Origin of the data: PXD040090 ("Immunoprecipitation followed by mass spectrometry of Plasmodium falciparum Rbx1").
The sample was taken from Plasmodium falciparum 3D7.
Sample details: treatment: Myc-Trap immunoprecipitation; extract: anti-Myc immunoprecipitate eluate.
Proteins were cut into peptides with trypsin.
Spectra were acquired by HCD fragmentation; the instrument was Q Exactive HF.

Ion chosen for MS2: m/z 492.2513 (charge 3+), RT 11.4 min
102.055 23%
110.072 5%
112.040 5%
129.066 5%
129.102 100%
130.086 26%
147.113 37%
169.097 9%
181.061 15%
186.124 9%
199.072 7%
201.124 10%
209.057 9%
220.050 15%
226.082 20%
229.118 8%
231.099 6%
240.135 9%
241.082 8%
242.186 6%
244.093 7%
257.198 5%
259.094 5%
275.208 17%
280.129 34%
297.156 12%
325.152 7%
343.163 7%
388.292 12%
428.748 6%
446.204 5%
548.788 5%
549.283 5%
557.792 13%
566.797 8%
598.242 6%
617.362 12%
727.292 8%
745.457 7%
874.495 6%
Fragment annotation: [(147.113, "y1 +K"), (275.208, "y2 +K"), (388.292, "y3 +I"), (617.362, "y5 +ND"), (745.457, "y6 +K"), (874.495, "y7 +E"), (566.797, "y9(2+) +EE"), (244.093, "b2 +EN"), (343.163, "b3 +V"), (129.102, "y1-H2O"), (130.086, "y1-NH3"), (257.198, "y2-H2O"), (428.748, "y7-H2O(2+)"), (557.792, "y9-H2O(2+)"), (226.082, "b2-H2O"), (325.152, "b3-H2O"), (102.055, "a1")]
Candidate: ENVEEEKNDIKK - 99%
Modifications: none; Chemical formula: C61H103N17O25; Backbone bonds with an ion: 8 of 11; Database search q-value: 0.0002; Protein match: Heat shock protein 90, putative (PF3D7_1443900, Q8IL32); Residues: 182-193; Protein's organism: Plasmodium falciparum; Order taken from the database: E1-N2, N8-D9